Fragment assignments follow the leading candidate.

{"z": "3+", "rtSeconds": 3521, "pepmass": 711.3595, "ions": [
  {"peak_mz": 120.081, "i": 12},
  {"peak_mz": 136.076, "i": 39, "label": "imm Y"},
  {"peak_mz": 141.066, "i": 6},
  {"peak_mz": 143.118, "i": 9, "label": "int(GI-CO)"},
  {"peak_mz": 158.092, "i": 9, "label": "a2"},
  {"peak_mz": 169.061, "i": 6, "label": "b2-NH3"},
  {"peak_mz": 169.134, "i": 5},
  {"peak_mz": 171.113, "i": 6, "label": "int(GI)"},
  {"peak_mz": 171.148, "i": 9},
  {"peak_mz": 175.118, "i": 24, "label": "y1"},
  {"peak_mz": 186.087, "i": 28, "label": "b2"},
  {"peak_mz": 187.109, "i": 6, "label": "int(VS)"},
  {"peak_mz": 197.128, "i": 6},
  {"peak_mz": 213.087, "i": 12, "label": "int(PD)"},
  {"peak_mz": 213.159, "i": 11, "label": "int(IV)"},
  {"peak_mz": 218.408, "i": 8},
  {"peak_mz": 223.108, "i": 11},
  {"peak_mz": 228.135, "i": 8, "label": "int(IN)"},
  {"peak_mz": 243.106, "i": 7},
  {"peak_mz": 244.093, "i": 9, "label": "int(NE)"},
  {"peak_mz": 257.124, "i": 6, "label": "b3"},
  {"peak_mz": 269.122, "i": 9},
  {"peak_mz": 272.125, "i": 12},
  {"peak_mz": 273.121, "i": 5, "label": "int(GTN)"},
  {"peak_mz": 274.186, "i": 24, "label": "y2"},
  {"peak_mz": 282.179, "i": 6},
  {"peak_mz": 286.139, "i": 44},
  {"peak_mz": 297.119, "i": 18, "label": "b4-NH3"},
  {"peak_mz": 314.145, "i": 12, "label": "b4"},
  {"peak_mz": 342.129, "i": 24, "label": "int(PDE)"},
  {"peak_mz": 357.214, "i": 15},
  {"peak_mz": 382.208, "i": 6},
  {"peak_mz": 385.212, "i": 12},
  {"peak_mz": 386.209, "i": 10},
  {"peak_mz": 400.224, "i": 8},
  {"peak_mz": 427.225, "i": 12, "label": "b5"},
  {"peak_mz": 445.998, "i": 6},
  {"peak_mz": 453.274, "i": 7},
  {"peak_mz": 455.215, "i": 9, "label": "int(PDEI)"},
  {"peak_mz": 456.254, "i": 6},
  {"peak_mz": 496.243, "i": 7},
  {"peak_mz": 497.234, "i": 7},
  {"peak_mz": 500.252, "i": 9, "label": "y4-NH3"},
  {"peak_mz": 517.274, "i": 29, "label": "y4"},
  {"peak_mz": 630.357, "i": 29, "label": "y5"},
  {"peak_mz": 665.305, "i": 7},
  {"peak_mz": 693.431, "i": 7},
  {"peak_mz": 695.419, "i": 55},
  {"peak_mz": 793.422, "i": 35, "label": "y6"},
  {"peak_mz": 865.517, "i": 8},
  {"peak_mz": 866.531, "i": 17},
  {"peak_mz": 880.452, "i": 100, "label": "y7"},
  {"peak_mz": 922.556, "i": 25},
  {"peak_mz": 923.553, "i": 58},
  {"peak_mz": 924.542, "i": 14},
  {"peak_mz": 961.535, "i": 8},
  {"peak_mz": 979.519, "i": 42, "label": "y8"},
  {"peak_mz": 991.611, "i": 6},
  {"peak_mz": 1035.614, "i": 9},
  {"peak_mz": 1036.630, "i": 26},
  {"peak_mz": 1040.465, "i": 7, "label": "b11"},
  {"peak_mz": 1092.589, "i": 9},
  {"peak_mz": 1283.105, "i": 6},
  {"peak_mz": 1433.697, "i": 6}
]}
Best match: ANAGIGTNPDEIVSYINEVR
P(correct): 99%
Formula: C91H146N26O33
Calculated mass: 2131.0546 Da
Precursor error: +1.0 ppm
Intensity explained: 52%
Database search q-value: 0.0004
Source protein: Probable glucan endo-1,3-beta-glucosidase eglC (eglC, Q4WG16)
Protein positions: 140-159
Residues whose order the peaks leave open: A1-N2, G6-E11, N17-E18

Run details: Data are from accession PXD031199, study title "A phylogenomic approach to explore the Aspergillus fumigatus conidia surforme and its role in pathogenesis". Sample details: material: conidial surface peptides (trypsin shaving); medium: potato dextrose agar. Proteolysis was carried out with trypsin. Note that the instrument was Q Exactive HF.